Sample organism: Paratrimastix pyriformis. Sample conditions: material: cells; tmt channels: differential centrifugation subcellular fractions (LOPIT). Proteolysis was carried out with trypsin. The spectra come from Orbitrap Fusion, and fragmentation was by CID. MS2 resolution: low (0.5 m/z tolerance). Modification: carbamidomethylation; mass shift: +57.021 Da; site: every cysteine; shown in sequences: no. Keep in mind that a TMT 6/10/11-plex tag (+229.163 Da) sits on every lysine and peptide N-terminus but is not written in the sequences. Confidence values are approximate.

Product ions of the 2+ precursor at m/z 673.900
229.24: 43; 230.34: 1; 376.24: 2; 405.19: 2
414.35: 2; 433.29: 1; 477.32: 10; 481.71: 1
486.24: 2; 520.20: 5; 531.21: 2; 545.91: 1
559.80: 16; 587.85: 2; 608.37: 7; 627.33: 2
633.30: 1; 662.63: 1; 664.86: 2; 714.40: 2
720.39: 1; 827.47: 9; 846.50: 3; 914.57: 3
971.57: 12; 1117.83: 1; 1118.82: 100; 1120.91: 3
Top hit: IGQVSISGFPL
Estimated probability: 99%
Modified residues: only the fixed ones
Molecular formula: C60[13C]4H104N13[15N]O17
Cleavages seen: 6 of 10
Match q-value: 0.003
Protein: Dolichyl-diphosphooligosaccharide--protein glycosyltransferase 48 kDa subunit (PAPYR_4005, A0ABQ8UM99)
Taxon: Paratrimastix pyriformis
Precursor neutral mass: 1345.785 Da
Specificity: one end was not made by the enzyme
Residues whose order the peaks leave open: I1-V4, P10-L11
Assignments:
229.24 y2
376.24 y3
433.29 y4
520.20 y5
627.33 b4
664.86 parent-H2O 2+
714.40 b5
720.39 y7
827.47 b6
914.57 b7
971.57 b8
1118.82 b9